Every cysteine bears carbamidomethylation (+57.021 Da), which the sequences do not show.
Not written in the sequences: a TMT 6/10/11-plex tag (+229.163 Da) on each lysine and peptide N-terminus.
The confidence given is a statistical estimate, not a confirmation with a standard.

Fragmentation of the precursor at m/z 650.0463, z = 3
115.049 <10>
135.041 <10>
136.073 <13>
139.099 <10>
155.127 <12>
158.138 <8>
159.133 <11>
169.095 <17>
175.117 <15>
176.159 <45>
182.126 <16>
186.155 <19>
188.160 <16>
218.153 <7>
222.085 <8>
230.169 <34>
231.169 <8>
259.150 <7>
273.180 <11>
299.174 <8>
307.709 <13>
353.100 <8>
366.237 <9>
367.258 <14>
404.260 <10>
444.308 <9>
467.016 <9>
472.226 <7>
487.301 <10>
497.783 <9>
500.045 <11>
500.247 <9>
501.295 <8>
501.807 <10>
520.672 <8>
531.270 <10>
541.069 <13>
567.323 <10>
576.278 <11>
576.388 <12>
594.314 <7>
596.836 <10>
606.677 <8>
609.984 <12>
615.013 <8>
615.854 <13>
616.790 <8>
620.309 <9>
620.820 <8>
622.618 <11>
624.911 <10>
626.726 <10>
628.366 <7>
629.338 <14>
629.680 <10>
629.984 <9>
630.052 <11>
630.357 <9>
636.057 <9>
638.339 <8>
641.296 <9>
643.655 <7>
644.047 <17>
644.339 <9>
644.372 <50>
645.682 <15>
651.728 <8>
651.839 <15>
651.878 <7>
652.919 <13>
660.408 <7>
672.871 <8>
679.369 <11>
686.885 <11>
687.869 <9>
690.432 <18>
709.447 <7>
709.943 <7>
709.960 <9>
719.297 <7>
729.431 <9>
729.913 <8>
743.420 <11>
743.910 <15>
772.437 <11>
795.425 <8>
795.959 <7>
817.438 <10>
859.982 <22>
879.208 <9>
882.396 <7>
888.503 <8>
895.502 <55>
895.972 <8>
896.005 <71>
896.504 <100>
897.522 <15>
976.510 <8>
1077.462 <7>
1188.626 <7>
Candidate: EGDLKQENISK [fairly confident]
Monoisotopic mass: 1947.1245 Da
Precursor error: -3.8 ppm
Matched intensity: 14%
Cleavages seen: 5 of 10
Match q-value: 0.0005
Identified fragments:
230.169: intact tag
531.270: b3
576.388: y3
644.047: p-H2O^3
644.339: b4
644.372: p-NH3^3
686.885: b8^2
690.432: y4
709.447: y8^2
709.943: y8^2 M+1
743.420: b9^2

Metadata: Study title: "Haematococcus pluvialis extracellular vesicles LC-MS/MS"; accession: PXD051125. Sample conditions: organism: Haematococcus pluvialis; material: extracellular vesicles from culture medium; treatment: high light (350 µmol/m2/s) and sodium acetate (45 mM) stress; extract: exosome protein extraction kit, tryptic peptides; method: TMT labelling, HPLC fractionation, LC-MS/MS. For digestion, trypsin was used.